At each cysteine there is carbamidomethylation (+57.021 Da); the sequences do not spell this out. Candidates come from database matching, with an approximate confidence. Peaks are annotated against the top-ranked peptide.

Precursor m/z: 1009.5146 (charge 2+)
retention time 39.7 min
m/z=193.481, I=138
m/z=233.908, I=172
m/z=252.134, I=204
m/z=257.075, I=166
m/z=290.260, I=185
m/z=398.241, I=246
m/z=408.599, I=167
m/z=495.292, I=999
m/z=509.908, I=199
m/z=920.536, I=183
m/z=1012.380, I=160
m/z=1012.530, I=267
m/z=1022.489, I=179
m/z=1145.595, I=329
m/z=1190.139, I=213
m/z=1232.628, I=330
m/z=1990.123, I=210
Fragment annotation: {"y5": 495.292, "y12": 1232.628, "y11": 1145.595, "y4": 398.241, "int. PPG": 252.134}
Likeliest peptide: VTSAPTQTSPTAFFSPPPGK (prob. 0.60)
Neutral mass: 2017.015 Da

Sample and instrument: The sample derives from Thermochaetoides thermophila. Sample details: material: purified mitochondrial complex I. The proteins had been digested by trypsin. Spectra from Orbitrap Fusion Lumos, fragmentation method HCD.